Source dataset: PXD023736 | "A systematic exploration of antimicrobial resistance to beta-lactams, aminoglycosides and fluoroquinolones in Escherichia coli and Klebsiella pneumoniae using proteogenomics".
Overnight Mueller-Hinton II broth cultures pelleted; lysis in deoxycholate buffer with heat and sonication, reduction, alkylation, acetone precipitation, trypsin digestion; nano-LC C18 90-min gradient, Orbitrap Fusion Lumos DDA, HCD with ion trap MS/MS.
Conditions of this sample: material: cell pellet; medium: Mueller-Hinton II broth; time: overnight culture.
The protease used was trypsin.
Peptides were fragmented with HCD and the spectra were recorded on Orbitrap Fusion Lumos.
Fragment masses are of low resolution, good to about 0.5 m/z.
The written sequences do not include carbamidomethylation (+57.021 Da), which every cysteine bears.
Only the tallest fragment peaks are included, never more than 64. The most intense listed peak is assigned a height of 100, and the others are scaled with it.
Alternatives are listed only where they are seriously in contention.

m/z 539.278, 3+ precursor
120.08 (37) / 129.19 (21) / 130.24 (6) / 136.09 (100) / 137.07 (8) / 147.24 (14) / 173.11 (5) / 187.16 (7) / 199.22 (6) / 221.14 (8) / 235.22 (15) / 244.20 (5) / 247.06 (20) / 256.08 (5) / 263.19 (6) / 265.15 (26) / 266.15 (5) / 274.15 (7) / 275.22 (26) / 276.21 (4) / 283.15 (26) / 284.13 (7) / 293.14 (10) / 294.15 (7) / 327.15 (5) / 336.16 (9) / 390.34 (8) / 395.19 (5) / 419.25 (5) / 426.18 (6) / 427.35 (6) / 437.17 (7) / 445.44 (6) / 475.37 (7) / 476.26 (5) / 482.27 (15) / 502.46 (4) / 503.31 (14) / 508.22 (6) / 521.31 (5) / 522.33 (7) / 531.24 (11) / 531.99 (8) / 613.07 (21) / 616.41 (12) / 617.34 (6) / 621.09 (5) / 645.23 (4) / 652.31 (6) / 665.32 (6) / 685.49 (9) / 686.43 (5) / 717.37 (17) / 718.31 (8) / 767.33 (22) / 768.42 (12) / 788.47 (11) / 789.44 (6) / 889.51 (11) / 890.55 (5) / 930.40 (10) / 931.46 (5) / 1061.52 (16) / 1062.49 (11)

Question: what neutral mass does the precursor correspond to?
Using (m/z − 1.00728) × 3, the mass is 1614.812 Da.

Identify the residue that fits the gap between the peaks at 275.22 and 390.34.
A gap of 115.12 fits aspartate (D), residue mass 115.03.

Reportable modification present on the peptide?
No reportable modification.

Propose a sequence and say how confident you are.
EYVYGDTATLLDKK, high

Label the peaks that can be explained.
275.22 y2
390.34 y3
503.31 y4
616.41 y5
717.37 y6
788.47 y7
889.51 y8
445.44 y8++
1061.52 y10
531.24 y10++
613.07 y11++
293.14 b2
522.33 y10-H2O++
265.15 a2
147.24 y1 or b2++
136.09 Imm-Y
617.34 y5 isotope
718.31 y6 isotope
789.44 y7 isotope
890.55 y8 isotope
1062.49 y10 isotope

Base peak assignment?
mz=136.09; ion=Imm-Y; description=the immonium ion of tyrosine

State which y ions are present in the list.
y2, y3, y4, y5, y6, y7, y8, y10 and y11.

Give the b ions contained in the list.
b2.